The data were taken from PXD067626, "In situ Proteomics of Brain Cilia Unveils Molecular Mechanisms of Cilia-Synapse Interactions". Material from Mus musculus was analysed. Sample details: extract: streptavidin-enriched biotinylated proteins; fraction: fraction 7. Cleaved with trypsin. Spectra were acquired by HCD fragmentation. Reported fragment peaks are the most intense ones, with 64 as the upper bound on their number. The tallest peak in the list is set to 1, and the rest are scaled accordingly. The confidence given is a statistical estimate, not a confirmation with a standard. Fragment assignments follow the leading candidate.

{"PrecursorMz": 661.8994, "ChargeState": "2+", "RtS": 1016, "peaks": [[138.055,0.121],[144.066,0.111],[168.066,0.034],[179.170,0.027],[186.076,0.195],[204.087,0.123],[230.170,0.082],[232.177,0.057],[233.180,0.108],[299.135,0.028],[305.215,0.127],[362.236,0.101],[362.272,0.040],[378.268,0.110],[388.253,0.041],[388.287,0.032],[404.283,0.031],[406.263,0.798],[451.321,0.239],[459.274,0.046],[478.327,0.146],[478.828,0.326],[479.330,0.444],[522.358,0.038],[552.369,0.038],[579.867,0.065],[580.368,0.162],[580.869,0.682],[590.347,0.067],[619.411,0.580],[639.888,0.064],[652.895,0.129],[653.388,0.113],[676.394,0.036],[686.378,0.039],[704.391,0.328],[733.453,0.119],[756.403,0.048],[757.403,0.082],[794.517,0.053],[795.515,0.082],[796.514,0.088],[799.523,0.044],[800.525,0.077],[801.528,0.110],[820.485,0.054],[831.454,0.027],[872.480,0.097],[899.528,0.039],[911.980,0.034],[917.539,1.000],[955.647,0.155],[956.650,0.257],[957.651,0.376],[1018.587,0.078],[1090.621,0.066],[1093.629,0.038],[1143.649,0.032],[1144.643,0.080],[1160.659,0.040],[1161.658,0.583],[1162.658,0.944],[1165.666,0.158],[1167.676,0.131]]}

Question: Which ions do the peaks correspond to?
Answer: y6 = 917.539, b1 = 406.263, y3 = 619.411, b4 = 704.391, y1 = 451.321, precursor-H2O^2 = 652.895, tag ion = 305.215, y4 = 733.453, precursor-NH3^2 = 653.388, a1 = 378.268, b6 = 872.480, b3 = 590.347, y5 = 820.485, y6^2 = 459.274, b4-H2O = 686.378, y6-H2O = 899.528, y2 = 522.358, a4 = 676.394, int. PSN = 299.135

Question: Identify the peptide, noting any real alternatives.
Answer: [TMTpro]-TPSNPAK[TMTpro], probability 0.99